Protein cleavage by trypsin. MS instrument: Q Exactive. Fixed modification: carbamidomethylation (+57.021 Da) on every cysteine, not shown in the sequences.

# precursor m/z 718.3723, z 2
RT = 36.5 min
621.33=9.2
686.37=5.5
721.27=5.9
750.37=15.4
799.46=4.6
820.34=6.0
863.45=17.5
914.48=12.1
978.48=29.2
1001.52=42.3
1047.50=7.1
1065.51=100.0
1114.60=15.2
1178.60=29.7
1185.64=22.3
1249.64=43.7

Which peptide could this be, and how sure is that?
SVALSDLEM(+15.99)EVVK
ID confidence: secure
Lower-ranked matches: none in contention

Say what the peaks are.
y9 1065.51; y11 1249.64; y9-CH4SO 1001.52; y10 1178.60; y8 978.48; y11-CH4SO 1185.64; y7 863.45; y6 750.37; y10-CH4SO 1114.60; y8-CH4SO 914.48; y5 621.33; y9-H2O 1047.50; b7 686.37; y7-CH4SO 799.46